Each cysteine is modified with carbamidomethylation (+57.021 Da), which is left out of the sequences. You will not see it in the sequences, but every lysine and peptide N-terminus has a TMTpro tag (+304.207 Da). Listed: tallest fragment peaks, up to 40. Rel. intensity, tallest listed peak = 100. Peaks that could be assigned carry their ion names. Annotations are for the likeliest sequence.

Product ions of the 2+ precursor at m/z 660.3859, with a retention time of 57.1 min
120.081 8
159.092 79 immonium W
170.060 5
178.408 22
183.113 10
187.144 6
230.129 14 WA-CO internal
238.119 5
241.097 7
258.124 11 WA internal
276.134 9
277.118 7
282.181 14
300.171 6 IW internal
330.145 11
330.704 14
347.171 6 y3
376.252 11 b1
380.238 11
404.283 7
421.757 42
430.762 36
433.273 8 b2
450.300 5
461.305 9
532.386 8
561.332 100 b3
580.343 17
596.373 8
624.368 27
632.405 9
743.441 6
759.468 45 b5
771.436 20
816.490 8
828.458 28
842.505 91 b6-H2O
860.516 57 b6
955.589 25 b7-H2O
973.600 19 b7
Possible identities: {"AGQVVTIWAA": "firm, 99%"}
Mass error: +0.2 ppm
Explained intensity: 57%
Cleavages seen: 6 of 9
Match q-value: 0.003
Protein: Prelamin-A/C (LMNA, P02545)
Position in protein: 491-500
Taxon: Homo sapiens
Termini: one end was not made by the enzyme

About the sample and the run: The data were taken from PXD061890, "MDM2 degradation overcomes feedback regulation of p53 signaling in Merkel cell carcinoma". The material is from Homo sapiens. Digest: trypsin. Note that the data were acquired on Orbitrap Fusion Lumos with HCD fragmentation.